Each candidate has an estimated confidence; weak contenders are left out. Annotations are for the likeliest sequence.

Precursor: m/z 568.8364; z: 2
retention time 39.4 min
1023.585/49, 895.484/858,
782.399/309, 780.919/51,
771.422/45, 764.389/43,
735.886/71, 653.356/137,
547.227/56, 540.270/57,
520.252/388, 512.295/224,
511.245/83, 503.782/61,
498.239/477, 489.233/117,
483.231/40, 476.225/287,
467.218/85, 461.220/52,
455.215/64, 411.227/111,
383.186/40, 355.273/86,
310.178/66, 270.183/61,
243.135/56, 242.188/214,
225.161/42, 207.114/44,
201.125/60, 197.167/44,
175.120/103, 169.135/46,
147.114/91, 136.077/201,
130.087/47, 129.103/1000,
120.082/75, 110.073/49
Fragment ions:
147.114: y1+ +K
310.178: y2+ +Y
411.227: y3+ +T
540.270: y4+ +E
653.356: y5+ +L
782.399: y6+ +E
895.484: y7+ +I
1023.585: y8+ +K
512.295: y8++
242.188: b2+ +LK
355.273: b3+ +I
129.103: y1-H2O+
130.087: y1-NH3+
764.389: y6-H2O+
383.186: y6-NH3++
503.782: y8-NH3++
225.161: b2-NH3+
243.135: int IE
136.077: immonium Y
Candidates, best first:
  LKIELETYK [99%]
PTMs: none
Molecular formula: C53H89N11O16
Explained intensity: 62%
Bonds covered: 8 of 8
Protein: Coiled-coil domain-containing protein 6 (CCDC6, Q16204)
Organism: Homo sapiens
Observed mass: 1135.658 Da

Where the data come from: The analysed material came from Homo sapiens. Fragmented using HCD.